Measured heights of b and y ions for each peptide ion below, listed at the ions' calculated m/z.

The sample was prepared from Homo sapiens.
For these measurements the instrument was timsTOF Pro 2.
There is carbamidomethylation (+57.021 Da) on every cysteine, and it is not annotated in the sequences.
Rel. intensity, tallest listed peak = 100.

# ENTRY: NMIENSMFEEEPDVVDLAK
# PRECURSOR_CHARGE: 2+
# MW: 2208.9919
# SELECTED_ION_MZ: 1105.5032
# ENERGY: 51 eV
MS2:
246.091 [38.6] = b2
331.234 [43.2] = y3
359.175 [100.0] = b3
446.261 [49.6] = y4
488.217 [60.2] = b4
545.329 [33.0] = y5
602.260 [29.5] = b5
644.398 [39.4] = y6
689.292 [91.7] = b6
759.425 [36.4] = y7
820.333 [15.1] = b7
856.477 [75.8] = y8
967.401 [53.4] = b8
985.520 [83.0] = y9
1096.444 [19.3] = b9
1114.563 [43.9] = y10
1225.486 [43.9] = b10
1243.605 [26.1] = y11
1354.529 [21.2] = b11
1390.674 [21.6] = y12
1521.714 [15.5] = y13

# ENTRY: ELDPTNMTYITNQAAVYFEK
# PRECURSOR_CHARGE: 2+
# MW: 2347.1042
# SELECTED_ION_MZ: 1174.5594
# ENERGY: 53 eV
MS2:
276.155 [24.5] = y2
358.161 [11.8] = b3
423.224 [24.3] = y3
455.214 [20.8] = b4
556.261 [8.5] = b5
586.287 [100.0] = y4
670.304 [29.5] = b6
685.356 [59.1] = y5
756.393 [46.7] = y6
801.345 [40.1] = b7
827.430 [25.1] = y7
902.392 [13.4] = b8
955.488 [10.6] = y8
1065.456 [46.0] = b9
1069.531 [5.2] = y9
1170.579 [36.2] = y10
1178.540 [7.7] = b10
1279.588 [8.5] = b11
1283.663 [10.8] = y11
1446.726 [10.6] = y12
1521.689 [21.1] = b13
1547.774 [6.0] = y13
1678.815 [9.0] = y14

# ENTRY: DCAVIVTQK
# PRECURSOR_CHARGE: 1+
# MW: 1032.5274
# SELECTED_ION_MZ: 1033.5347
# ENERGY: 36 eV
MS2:
376.219 [100.0] = y3
446.170 [92.2] = b4
475.287 [100.0] = y4
559.254 [64.1] = b5
759.371 [43.7] = b7
918.508 [52.4] = y8

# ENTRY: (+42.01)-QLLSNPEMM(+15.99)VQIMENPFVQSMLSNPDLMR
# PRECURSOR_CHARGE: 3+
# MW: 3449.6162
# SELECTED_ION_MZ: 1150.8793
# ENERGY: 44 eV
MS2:
534.270 [74.1] = y4
631.323 [88.8] = y5
646.310 [79.3] = y11^2
745.366 [100.0] = y6
769.379 [62.9] = y13^2
817.905 [93.1] = y14^2
832.398 [55.2] = y7
945.482 [87.1] = y8
1076.523 [76.7] = y9
1125.539 [44.0] = y19^2
1163.555 [82.8] = y10
1201.559 [68.9] = b10
1291.613 [37.9] = y11
1390.682 [70.7] = y12
1634.803 [66.4] = y14

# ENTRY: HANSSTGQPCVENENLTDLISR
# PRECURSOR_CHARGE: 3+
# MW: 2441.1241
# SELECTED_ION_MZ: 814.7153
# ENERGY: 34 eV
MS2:
497.210 [45.8] = b5
570.249 [66.8] = b11^2
603.346 [58.1] = y5
652.328 [18.1] = y11^2
655.279 [44.4] = b7
704.394 [61.5] = y6
783.338 [41.9] = b8
817.478 [48.8] = y7
830.404 [100.0] = y14^2
931.521 [32.7] = y8
1040.421 [39.0] = b10
1060.563 [26.3] = y9
1268.532 [39.5] = b12

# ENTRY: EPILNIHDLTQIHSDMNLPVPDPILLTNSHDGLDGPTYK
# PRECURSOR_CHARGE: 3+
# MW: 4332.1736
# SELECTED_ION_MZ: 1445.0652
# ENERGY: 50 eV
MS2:
565.298 [67.2] = y5
680.398 [48.9] = b6
817.457 [78.6] = b7
850.430 [65.6] = y8
920.976 [100.0] = y17^2
1045.568 [23.7] = b9
1102.516 [45.0] = y10
1125.076 [93.9] = y21^2

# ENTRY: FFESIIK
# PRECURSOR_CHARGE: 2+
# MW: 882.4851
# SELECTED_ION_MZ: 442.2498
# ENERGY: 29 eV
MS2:
260.197 [46.7] = y2
373.281 [41.0] = y3
460.313 [70.9] = y4
511.219 [32.6] = b4
589.356 [100.0] = y5
736.424 [47.6] = y6

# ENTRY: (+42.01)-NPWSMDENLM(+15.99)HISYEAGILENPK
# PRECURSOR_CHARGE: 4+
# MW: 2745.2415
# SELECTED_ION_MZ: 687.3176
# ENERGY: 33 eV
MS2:
244.166 [68.4] = y2
358.208 [39.0] = y3
421.243 [44.9] = y8^2
487.251 [89.0] = y4
600.335 [100.0] = y5
713.419 [20.6] = y6
770.441 [55.5] = y7
841.478 [49.1] = y8
970.520 [32.6] = y9

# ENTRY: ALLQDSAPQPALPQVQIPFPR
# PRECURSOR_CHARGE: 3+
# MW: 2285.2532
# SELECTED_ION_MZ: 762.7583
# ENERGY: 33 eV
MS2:
298.213 [52.3] = b3
516.293 [49.2] = y4
541.298 [24.6] = b5
541.311 [100.0] = y9^2
597.853 [42.6] = y10^2
628.330 [19.1] = b6
629.377 [33.6] = y5
681.898 [58.6] = y12^2
699.367 [40.6] = b7
757.436 [16.0] = y6
794.454 [32.8] = y14^2
856.504 [37.9] = y7
924.479 [35.2] = b9
984.562 [23.8] = y8
1021.531 [17.2] = b10
1081.615 [50.4] = y9
1092.568 [35.9] = b11
1194.699 [16.4] = y10
1205.652 [13.7] = b12
1362.789 [3.5] = y12
1529.832 [19.1] = b15

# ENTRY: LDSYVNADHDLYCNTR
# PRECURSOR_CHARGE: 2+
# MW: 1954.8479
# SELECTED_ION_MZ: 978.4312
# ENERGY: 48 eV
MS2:
316.150 [54.1] = b3
390.210 [59.3] = y3
479.214 [54.1] = b4
550.240 [45.3] = y4
578.282 [44.2] = b5
692.325 [34.3] = b6
713.304 [40.7] = y5
763.362 [47.1] = b7
826.388 [100.0] = y6
878.389 [40.1] = b8
941.415 [55.2] = y7
1078.474 [41.3] = y8
1130.475 [50.0] = b10
1193.500 [50.6] = y9
1243.559 [20.9] = b11
1264.537 [34.3] = y10
1378.580 [13.4] = y11

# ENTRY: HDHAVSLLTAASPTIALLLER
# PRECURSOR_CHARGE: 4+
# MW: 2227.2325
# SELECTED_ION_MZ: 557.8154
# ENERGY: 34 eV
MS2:
417.246 [44.9] = y3
461.189 [42.1] = b4
530.330 [60.7] = y4
558.793 [68.6] = b11^2
643.414 [39.3] = y5
647.290 [100.0] = b6
714.451 [33.7] = y6
760.374 [34.8] = b7
827.535 [18.0] = y7
928.583 [31.5] = y8
1025.635 [39.3] = y9
1116.580 [60.1] = b11

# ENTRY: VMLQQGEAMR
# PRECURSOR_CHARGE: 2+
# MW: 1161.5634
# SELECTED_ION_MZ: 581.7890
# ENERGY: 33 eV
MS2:
306.159 [45.5] = y2
377.197 [80.2] = y3
506.239 [66.9] = y4
563.261 [99.2] = y5
691.319 [51.2] = y6
819.378 [100.0] = y7
932.462 [89.3] = y8
1063.502 [74.4] = y9